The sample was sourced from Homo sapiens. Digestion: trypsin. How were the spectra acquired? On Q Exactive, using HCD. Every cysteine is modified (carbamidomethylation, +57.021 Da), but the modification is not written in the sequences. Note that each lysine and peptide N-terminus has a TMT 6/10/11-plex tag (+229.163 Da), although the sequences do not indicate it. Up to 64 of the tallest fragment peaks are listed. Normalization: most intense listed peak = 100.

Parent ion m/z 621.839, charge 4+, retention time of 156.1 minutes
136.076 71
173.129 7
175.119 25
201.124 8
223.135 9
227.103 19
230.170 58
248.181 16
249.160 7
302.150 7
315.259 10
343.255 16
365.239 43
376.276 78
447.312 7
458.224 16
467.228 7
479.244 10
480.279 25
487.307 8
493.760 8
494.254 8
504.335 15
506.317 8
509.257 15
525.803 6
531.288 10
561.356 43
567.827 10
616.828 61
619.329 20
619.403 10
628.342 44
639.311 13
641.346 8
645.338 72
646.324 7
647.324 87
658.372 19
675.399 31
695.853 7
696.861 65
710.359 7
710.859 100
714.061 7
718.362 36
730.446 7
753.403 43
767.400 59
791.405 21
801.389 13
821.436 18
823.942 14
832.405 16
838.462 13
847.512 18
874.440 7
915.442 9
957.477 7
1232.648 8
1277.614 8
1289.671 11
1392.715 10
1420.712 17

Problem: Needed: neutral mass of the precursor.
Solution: 2483.327 Da, found by subtracting 1.00728 from the m/z and multiplying the difference by 4.

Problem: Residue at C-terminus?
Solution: The residue is lysine (K).

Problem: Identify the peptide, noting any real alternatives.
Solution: ITFRPDSADGMLLYNGQK - 99%

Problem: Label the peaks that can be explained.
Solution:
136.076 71 imm(Y)
173.129 7 ?
175.119 25 ?
201.124 8 ?
223.135 9 ?
227.103 19 ?
230.170 58 tag ion
248.181 16 ?
249.160 7 ?
302.150 7 ?
315.259 10 a1
343.255 16 b1
365.239 43 b4-H2O^2+
376.276 78 y1
447.312 7 ?
458.224 16 ?
467.228 7 ?
479.244 10 ?
480.279 25 b6^2+
487.307 8 y2-NH3
493.760 8 ?
494.254 8 ?
504.335 15 y2
506.317 8 ?
509.257 15 ?
525.803 6 ?
531.288 10 ?
561.356 43 y3
567.827 10 ?
616.828 61 b9^2+
619.329 20 ?
619.403 10 ?
628.342 44 ?
639.311 13 ?
641.346 8 ?
645.338 72 b10^2+
646.324 7 ?
647.324 87 ?
658.372 19 y4-NH3
675.399 31 y4
695.853 7 ?
696.861 65 ?
710.359 7 ?
710.859 100 b11^2+
714.061 7 ?
718.362 36 ?
730.446 7 b4-NH3
753.403 43 ?
767.400 59 b12^2+
791.405 21 ?
801.389 13 ?
821.436 18 y5-NH3
823.942 14 b13^2+
832.405 16 ?
838.462 13 y5
847.512 18 ?
874.440 7 ?
915.442 9 ?
957.477 7 ?
1232.648 8 b9
1277.614 8 ?
1289.671 11 b10
1392.715 10 a11
1420.712 17 b11

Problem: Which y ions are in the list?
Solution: y1, y2, y3, y4 and y5.

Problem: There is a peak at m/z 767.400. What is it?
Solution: What appears at m/z 767.400 is b12^2+, namely the first 12 residues (ITFRPDSADGML), charge 2+.

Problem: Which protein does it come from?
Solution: Basement membrane-specific heparan sulfate proteoglycan core protein (HSPG2, P98160), residues 3690 to 3707.

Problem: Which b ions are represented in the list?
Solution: b1, b6, b9, b10, b11, b12 and b13.